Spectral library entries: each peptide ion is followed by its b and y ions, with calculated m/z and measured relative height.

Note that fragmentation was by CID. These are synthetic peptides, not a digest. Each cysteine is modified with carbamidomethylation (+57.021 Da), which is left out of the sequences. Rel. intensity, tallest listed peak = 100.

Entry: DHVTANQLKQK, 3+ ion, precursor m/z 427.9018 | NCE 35
1007.5269 ... 1.38 "b(9)+"
930.5367 ... 0.03 "y(8)+"
879.4319 ... 1.38 "b(8)+"
829.4890 ... 1.14 "y(7)+"
766.3478 ... 3.45 "b(7)+"
758.4519 ... 1.68 "y(6)+"
644.4090 ... 1.46 "y(5)+"
638.2892 ... 3.58 "b(6)+"
568.2964 ... 9.74 "b(10)++"
524.2463 ... 7.93 "b(5)+"
516.3504 ... 19.32 "y(4)+"
515.3062 ... 100.00 "y(9)++"
504.2671 ... 1.89 "b(9)++"
465.7720 ... 37.35 "y(8)++"
453.2092 ... 3.97 "b(4)+"
415.2481 ... 5.30 "y(7)++"
403.2664 ... 12.30 "y(3)+"
383.6776 ... 9.72 "b(7)++"
379.7296 ... 8.90 "y(6)++"
352.1616 ... 17.26 "b(3)+"
322.7081 ... 1.34 "y(5)++"
319.6483 ... 5.39 "b(6)++"
275.1714 ... 4.55 "y(2)+"
253.0931 ... 42.58 "b(2)+"
227.1082 ... 0.44 "b(4)++"
202.1368 ... 0.28 "y(3)++"
147.1128 ... 2.38 "y(1)+"
138.0893 ... 0.38 "y(2)++"

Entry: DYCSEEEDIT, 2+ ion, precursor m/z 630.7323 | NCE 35
1141.3990 ... 100.00 "b(9)+"
1028.3149 ... 65.06 "b(8)+"
982.3670 ... 3.71 "y(8)+"
913.2880 ... 29.24 "b(7)+"
822.3364 ... 16.64 "y(7)+"
784.2454 ... 30.13 "b(6)+"
735.3043 ... 5.23 "y(6)+"
655.2028 ... 23.72 "b(5)+"
606.2617 ... 47.06 "y(5)+"
477.2191 ... 17.49 "y(4)+"
439.1282 ... 16.66 "b(3)+"
348.1765 ... 10.29 "y(3)+"
279.0975 ... 4.05 "b(2)+"
233.1496 ... 1.94 "y(2)+"

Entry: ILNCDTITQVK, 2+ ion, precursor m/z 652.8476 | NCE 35
1191.6038 ... 2.59 "y(10)+"
1158.5823 ... 12.59 "b(10)+"
1078.5198 ... 85.50 "y(9)+"
1059.5139 ... 7.74 "b(9)+"
964.4768 ... 30.03 "y(8)+"
931.4553 ... 3.94 "b(8)+"
830.4077 ... 11.17 "b(7)+"
804.4462 ... 30.49 "y(7)+"
717.3236 ... 4.71 "b(6)+"
689.4192 ... 15.80 "y(6)+"
616.2759 ... 10.76 "b(5)+"
596.3055 ... 27.56 "y(10)++"
588.3715 ... 11.08 "y(5)+"
539.7635 ... 100.00 "y(9)++"
501.2490 ... 5.73 "b(4)+"
482.7420 ... 3.09 "y(8)++"
475.2875 ... 42.19 "y(4)+"
402.7267 ... 0.05 "y(7)++"
374.2398 ... 8.14 "y(3)+"
345.2133 ... 0.06 "y(6)++"
341.2183 ... 7.97 "b(3)+"
246.1812 ... 7.60 "y(2)+"
227.1754 ... 11.73 "b(2)+"

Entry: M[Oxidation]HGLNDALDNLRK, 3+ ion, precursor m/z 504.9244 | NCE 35
1210.5521 ... 0.07 "b(11)+"
1097.4680 ... 0.18 "b(10)+"
1058.5588 ... 0.23 "y(9)+"
983.4251 ... 4.36 "b(9)+"
944.5160 ... 0.39 "y(8)+"
868.3982 ... 1.60 "b(8)+"
829.4890 ... 2.30 "y(7)+"
758.4519 ... 12.02 "y(6)+"
755.3141 ... 18.38 "b(7)+"
684.2770 ... 29.17 "b(6)+"
683.8303 ... 21.41 "b(12)++"
683.3653 ... 21.41 "y(12)++"
645.3679 ... 29.96 "y(5)+"
614.8359 ... 100.00 "y(11)++"
586.3251 ... 8.66 "y(10)++"
569.2501 ... 2.19 "b(5)+"
549.2377 ... 1.15 "b(10)++"
530.3409 ... 13.05 "y(4)+"
529.7831 ... 3.94 "y(9)++"
492.2162 ... 2.87 "b(9)++"
455.2071 ... 2.11 "b(4)+"
434.7027 ... 3.38 "b(8)++"
416.2980 ... 5.42 "y(3)+"
415.2481 ... 36.01 "y(7)++"
379.7296 ... 10.27 "y(6)++"
378.1607 ... 4.20 "b(7)++"
342.6421 ... 7.14 "b(6)++"
342.1230 ... 7.14 "b(3)+"
323.1876 ... 4.73 "y(5)++"
303.2139 ... 2.43 "y(2)+"
285.1287 ... 14.58 "b(5)++"
285.1016 ... 14.58 "b(2)+"
265.6741 ... 12.15 "y(4)++"
228.1072 ... 0.56 "b(4)++"
171.5652 ... 0.59 "b(3)++"
152.1106 ... 0.05 "y(2)++"
147.1128 ... 1.10 "y(1)+"
143.0544 ... 0.04 "b(2)++"

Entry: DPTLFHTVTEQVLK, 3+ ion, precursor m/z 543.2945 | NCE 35
1368.6794 ... 0.27 "b(12)+"
1269.6110 ... 0.57 "b(11)+"
1201.6576 ... 0.50 "y(10)+"
1141.5524 ... 0.23 "b(10)+"
1054.5891 ... 2.33 "y(9)+"
1012.5098 ... 0.25 "b(9)+"
917.5302 ... 10.88 "y(8)+"
911.4622 ... 2.60 "b(8)+"
816.4825 ... 10.45 "y(7)+"
812.3937 ... 2.75 "b(7)+"
756.9247 ... 4.90 "y(13)++"
741.3854 ... 5.35 "b(13)++"
717.4141 ... 74.85 "y(6)+"
711.3461 ... 4.82 "b(6)+"
684.8433 ... 3.59 "b(12)++"
657.8745 ... 100.00 "y(11)++"
616.3665 ... 8.64 "y(5)+"
574.2871 ... 2.91 "b(5)+"
571.2798 ... 1.76 "b(10)++"
506.7585 ... 4.03 "b(9)++"
487.3239 ... 6.92 "y(4)+"
459.2687 ... 5.33 "y(8)++"
456.2347 ... 0.51 "b(8)++"
427.2187 ... 14.84 "b(4)+"
408.7449 ... 0.86 "y(7)++"
406.7005 ... 6.89 "b(7)++"
359.2653 ... 11.28 "y(3)+"
359.2107 ... 11.28 "y(6)++"
356.1767 ... 2.90 "b(6)++"
314.1347 ... 14.43 "b(3)+"
308.6869 ... 0.11 "y(5)++"
260.1969 ... 2.71 "y(2)+"
244.1656 ... 0.31 "y(4)++"
213.0870 ... 34.81 "b(2)+"

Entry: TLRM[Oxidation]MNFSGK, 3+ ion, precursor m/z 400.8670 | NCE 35
910.4274 ... 0.10 "b(7)+"
830.3535 ... 0.10 "y(7)+"
763.3589 ... 1.45 "b(6)+"
683.3181 ... 1.09 "y(6)+"
649.3160 ... 2.15 "b(5)+"
552.2776 ... 12.13 "y(5)+"
550.2730 ... 16.11 "y(9)++"
527.7441 ... 2.11 "b(9)++"
518.2755 ... 2.97 "b(4)+"
499.2333 ... 1.73 "b(8)++"
493.7310 ... 100.00 "y(8)++"
455.7173 ... 3.19 "b(7)++"
438.2347 ... 25.59 "y(4)+"
415.6804 ... 1.43 "y(7)++"
382.1831 ... 16.47 "b(6)++"
371.2401 ... 1.74 "b(3)+"
342.1627 ... 1.65 "y(6)++"
325.1617 ... 4.15 "b(5)++"
291.1663 ... 14.03 "y(3)+"
276.6425 ... 1.40 "y(5)++"
259.6414 ... 3.95 "b(4)++"
219.6210 ... 2.12 "y(4)++"
215.1390 ... 11.69 "b(2)+"
204.1343 ... 2.98 "y(2)+"
186.1237 ... 1.16 "b(3)++"
147.1128 ... 1.32 "y(1)+"
146.0868 ... 0.08 "y(3)++"

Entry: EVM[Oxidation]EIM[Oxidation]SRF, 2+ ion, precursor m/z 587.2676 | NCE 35
1044.4852 ... 0.34 "y(8)+"
1008.4489 ... 3.26 "b(8)+"
945.4169 ... 10.15 "y(7)+"
852.3478 ... 1.22 "b(7)+"
798.3815 ... 34.59 "y(6)+"
765.3157 ... 4.39 "b(6)+"
669.3389 ... 28.59 "y(5)+"
618.2803 ... 5.23 "b(5)+"
556.2548 ... 100.00 "y(4)+"
522.7463 ... 1.80 "y(8)++"
505.1963 ... 69.82 "b(4)+"
504.7281 ... 69.82 "b(8)++"
473.2121 ... 55.08 "y(7)++"
409.2194 ... 56.74 "y(3)+"
399.6944 ... 0.44 "y(6)++"
376.1537 ... 4.00 "b(3)+"
335.1731 ... 0.33 "y(5)++"
322.1874 ... 11.15 "y(2)+"
229.1183 ... 2.27 "b(2)+"
166.0863 ... 3.20 "y(1)+"